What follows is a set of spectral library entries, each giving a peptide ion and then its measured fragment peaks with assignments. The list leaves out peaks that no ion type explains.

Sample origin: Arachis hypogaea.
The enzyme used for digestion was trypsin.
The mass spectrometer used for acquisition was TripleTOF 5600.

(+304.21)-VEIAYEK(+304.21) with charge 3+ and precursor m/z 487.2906
(136.076 81) Y immonium,
(305.211 31) tag ion,
(376.284 9) a1,
(404.281 52) b1,
(451.319 40) y1,
(505.321 8) a2,
(533.322 100) b2,
(562.349 9) y2-H2O,
(580.372 11) y2,
(618.424 5) a3,
(646.411 33) b3,
(689.453 2) a4,
(717.437 19) b4,
(743.422 11) y3,
(814.462 4) y4
P(correct): 0.99

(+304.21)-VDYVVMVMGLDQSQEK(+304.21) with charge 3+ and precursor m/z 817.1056
(136.077 23) Y immonium,
(404.278 26) b1,
(519.312 83) b2,
(562.351 9) y2-H2O,
(580.359 30) y2,
(682.371 67) b3,
(691.382 9) y3-NH3,
(708.415 9) y3,
(781.444 100) b4,
(795.463 17) y4,
(880.508 19) b5,
(905.501 10) y5-H2O,
(1011.547 23) b6,
(1110.627 23) b7,
(1208.660 9) y8
P(correct): 0.99

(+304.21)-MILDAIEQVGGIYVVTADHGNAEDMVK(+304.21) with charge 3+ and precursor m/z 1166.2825
(110.070 35) H immonium,
(136.077 23) Y immonium,
(305.212 48) tag ion,
(371.194 32) IEQ internal,
(408.252 26) a1,
(436.254 69) b1,
(451.320 100) y1,
(549.335 85) b2,
(550.395 21) y2,
(662.429 26) b3,
(681.414 21) y3,
(777.447 90) b4,
(778.438 19) y4-H2O,
(796.445 21) y4,
(848.477 62) b5,
(961.563 55) b6,
(1090.619 21) b7,
(1218.658 23) b8,
(1317.737 35) b9
P(correct): 0.99

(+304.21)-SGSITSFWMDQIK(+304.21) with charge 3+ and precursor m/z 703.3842
(305.214 12) tag ion,
(375.136 7) MDQ internal,
(392.244 6) b1,
(449.263 8) b2,
(451.320 100) y1,
(508.300 7) a3,
(518.297 18) b3-H2O,
(536.298 51) b3,
(564.402 26) y2,
(621.384 6) a4,
(631.369 9) b4-H2O,
(649.391 25) b4,
(675.445 10) y3-NH3,
(732.424 11) b5-H2O,
(750.438 16) b5,
(807.482 20) y4,
(819.452 25) b6-H2O,
(837.448 22) b6,
(938.539 17) y5,
(956.542 10) a7,
(966.526 24) b7-H2O,
(984.544 17) b7,
(1170.627 8) b8
P(correct): 0.99